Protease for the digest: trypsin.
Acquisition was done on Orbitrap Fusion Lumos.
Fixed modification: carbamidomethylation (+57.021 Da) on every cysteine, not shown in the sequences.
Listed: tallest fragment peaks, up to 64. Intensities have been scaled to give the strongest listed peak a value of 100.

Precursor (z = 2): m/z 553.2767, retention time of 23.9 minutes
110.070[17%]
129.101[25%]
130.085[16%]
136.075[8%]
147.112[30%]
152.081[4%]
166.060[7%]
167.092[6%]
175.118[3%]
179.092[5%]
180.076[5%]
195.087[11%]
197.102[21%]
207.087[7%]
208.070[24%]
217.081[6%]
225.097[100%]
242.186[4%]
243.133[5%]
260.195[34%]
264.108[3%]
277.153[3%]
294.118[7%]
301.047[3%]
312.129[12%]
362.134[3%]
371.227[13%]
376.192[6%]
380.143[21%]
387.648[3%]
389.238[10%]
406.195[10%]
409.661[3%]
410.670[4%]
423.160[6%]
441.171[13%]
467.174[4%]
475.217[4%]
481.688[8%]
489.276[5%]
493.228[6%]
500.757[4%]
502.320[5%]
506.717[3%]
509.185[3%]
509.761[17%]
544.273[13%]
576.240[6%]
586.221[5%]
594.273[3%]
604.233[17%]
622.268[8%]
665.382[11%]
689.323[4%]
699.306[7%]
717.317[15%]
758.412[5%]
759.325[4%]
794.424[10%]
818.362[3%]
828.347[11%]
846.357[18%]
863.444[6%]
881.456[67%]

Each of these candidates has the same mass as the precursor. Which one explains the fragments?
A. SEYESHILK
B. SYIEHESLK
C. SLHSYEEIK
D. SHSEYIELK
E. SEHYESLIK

(D)

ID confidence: very strong, 99%
Matched peaks:
- imm H, 110.070
- y1-H2O, 129.101
- y1-NH3, 130.085
- imm Y, 136.075
- y1, 147.112
- a2, 197.102
- b2-H2O, 207.087
- int(SE), 217.081
- b2, 225.097
- y2-H2O, 242.186
- int(IE), 243.133
- y2, 260.195
- int(YI), 277.153
- b3-H2O, 294.118
- b3, 312.129
- int(SEY-H2O), 362.134
- y3-H2O, 371.227
- int(SEY), 380.143
- y3, 389.238
- int(EYI), 406.195
- b4-H2O, 423.160
- b4, 441.171
- int(SEYI), 493.228
- y8-H2O^2+, 500.757
- y4, 502.320
- y8^2+, 509.761
- p-H2O^2+, 544.273
- a5, 576.240
- b5-H2O, 586.221
- b5, 604.233
- y5, 665.382
- a6, 689.323
- b6-H2O, 699.306
- b6, 717.317
- y6, 794.424
- a7, 818.362
- b7-H2O, 828.347
- b7, 846.357
- y7-H2O, 863.444
- y7, 881.456